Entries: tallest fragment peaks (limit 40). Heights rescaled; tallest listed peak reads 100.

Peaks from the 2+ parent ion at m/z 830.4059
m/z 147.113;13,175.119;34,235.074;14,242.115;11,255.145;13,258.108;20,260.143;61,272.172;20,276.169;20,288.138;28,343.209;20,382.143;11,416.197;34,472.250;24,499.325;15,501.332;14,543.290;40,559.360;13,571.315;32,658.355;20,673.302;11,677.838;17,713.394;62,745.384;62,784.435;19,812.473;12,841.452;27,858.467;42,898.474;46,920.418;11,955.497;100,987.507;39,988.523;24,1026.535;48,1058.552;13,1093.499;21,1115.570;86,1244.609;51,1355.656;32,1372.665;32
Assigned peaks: 1115.570 (y11), 745.384 (y7), 260.143 (a2), 1244.609 (y12), 858.467 (y8), 987.507 (y9), 416.197 (b3), 175.119 (y1), 571.315 (y5), 1355.656 (y13-17), 1372.665 (y13), 288.138 (b2), 841.452 (y8-17), 658.355 (y6), 258.108 (QE internal), 677.838 (y13-18^2), 1058.552 (y10), 673.302 (b6)
Call: C(pam)LQEGAEISSPAVER (confidence 70%)
Observed mass: 1658.797 Da

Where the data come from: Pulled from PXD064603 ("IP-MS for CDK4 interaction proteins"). Species of origin: Homo sapiens. The sample: strain: HEK-293T; material: cells; genotype: Flag empty vector; treatment: anti-Flag immunoprecipitation; time: 48 h after transfection; extract: Flag M2-agarose pull-down, SDS-PAGE. The digestion used trypsin. Acquired on Orbitrap Fusion Lumos with HCD.